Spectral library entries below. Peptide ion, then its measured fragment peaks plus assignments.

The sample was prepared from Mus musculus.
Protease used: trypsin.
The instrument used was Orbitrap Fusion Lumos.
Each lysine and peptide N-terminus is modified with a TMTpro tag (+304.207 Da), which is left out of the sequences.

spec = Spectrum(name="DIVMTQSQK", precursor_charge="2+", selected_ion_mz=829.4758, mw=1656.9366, msms={230.170: 44, 232.176: 11, 233.180: 24, 305.214: (36, "cleaved tag"), 388.287: 13, 406.262: 14, 420.240: (100, "b1"), 451.319: (67, "y1"), 505.330: (15, "a2"), 533.324: (61, "b2"), 579.377: (18, "y2"), 604.398: (12, "a3"), 621.297: 53, 632.392: (72, "b3"), 666.409: (41, "y3"), 736.323: 10, 743.423: 10, 763.433: (45, "b4"), 765.924: 10, 777.441: (10, "y4-NH3"), 794.467: (20, "y4"), 846.471: (11, "b5-H2O"), 856.508: 8, 864.480: (20, "b5"), 895.513: (32, "y5"), 971.534: 33, 992.537: (19, "b6"), 1026.553: (34, "y6"), 1061.560: (7, "b7-H2O"), 1079.571: (15, "b7"), 1125.622: (13, "y7"), 1207.626: (8, "b8"), 1238.703: (13, "y8"), 1353.730: 8, 1428.771: 6, 1496.802: 16, 1497.802: 53, 1575.817: 9, 1593.830: 37, 1639.927: 8})
Posterior probability: 99%

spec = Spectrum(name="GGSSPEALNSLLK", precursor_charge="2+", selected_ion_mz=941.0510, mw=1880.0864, msms={175.118: 14, 230.170: 30, 233.180: 12, 305.214: (27, "cleaved tag"), 362.235: (11, "b1"), 388.287: 11, 441.207: 9, 451.319: (100, "y1"), 506.288: (20, "b3"), 550.386: 17, 564.403: (28, "y2"), 565.327: (10, "a4"), 593.320: (38, "b4"), 594.287: 38, 630.358: 11, 677.487: (10, "y3"), 691.339: 10, 752.487: 8, 764.519: (12, "y4"), 819.416: (13, "b6"), 878.566: (14, "y5"), 881.523: 11, 890.454: (19, "b7"), 971.500: 7, 994.604: 7, 1003.533: (17, "b8"), 1063.678: 11, 1117.578: (9, "b9"), 1205.614: 17, 1289.783: 24, 1300.693: 11, 1317.697: (7, "b11"), 1318.700: 15, 1431.785: 21, 1703.941: 10, 1720.956: 27, 1775.887: 29, 1793.887: 9, 1817.947: 8, 1864.067: 12})
Posterior probability: 99%

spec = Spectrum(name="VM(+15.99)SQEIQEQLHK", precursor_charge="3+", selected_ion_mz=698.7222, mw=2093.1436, msms={110.071: (27, "imm H"), 175.119: 13, 230.170: 16, 233.180: 8, 258.108: (12, "int QE"), 281.178: 41, 305.215: (25, "cleaved tag"), 321.210: 23, 323.225: 25, 335.226: 19, 349.205: 46, 369.210: 8, 376.288: (30, "a1"), 388.289: 14, 404.283: (24, "b1"), 451.321: (74, "y1"), 487.321: (10, "b2-CH4SO"), 551.320: (18, "b2"), 555.329: 17, 588.380: (100, "y2"), 599.374: 9, 635.379: 55, 638.353: (8, "b3"), 667.382: 70, 677.389: (9, "p-CH4SO 3+"), 681.408: 52, 701.464: (29, "y3"), 766.411: (9, "b4"), 812.501: (10, "y4-NH3"), 829.521: (9, "y4"), 831.455: (34, "b5-CH4SO"), 895.453: (50, "b5"), 944.537: (12, "b6-CH4SO"), 958.563: (12, "y5"), 1008.536: (18, "b6"), 1074.570: 17, 1236.649: 11, 1240.668: 10, 1316.748: 12, 2031.157: 27})
Posterior probability: 99%